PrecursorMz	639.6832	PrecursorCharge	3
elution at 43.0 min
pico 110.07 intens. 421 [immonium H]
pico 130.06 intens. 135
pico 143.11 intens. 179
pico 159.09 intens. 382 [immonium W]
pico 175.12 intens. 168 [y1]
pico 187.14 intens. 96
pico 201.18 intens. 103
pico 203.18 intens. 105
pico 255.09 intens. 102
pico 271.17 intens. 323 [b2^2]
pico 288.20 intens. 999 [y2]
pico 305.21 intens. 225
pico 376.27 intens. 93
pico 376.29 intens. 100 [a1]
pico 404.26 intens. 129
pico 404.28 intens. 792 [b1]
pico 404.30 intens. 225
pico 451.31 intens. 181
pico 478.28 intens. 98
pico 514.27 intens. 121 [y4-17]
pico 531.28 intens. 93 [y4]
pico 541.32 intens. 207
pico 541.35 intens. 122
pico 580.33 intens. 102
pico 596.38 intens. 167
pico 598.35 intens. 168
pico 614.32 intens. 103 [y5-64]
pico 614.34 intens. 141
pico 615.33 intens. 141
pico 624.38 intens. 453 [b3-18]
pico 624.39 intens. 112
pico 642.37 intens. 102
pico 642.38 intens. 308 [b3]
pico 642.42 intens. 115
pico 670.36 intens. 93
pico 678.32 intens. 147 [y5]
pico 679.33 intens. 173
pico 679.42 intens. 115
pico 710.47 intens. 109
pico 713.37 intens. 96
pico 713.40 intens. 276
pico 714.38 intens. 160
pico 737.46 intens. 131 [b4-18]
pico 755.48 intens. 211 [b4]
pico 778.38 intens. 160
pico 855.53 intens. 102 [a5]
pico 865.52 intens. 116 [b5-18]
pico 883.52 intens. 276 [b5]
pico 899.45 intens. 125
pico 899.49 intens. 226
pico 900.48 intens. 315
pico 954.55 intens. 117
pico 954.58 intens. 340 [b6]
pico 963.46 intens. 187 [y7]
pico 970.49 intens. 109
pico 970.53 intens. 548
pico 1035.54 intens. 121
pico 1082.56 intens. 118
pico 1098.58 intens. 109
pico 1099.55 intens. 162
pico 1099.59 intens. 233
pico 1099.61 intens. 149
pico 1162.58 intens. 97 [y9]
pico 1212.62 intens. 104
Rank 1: [+304.2054]-VHTLQAWVM[+15.9949]QDIR
Confidence in the match: 99%
Modified residues: an iTRAQ 8-plex tag on the N-terminus and oxidation on M9; Share of listed intensity explained: 47%; Protein match: ADP-ribosyl cyclase/cyclic ADP-ribose hydrolase 1 (CD38, A0ABI7YHT3); Order not shown by the fragments: W7-V8, Q10-D11

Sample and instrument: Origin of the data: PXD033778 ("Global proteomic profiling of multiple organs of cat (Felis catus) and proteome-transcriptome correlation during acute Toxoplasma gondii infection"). Origin (species): Felis catus. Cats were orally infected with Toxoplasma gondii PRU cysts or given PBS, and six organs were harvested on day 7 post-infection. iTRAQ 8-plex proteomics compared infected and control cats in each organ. The sample: time: 7 days post-infection. Cleaved with trypsin. Source instrument: TripleTOF 5600.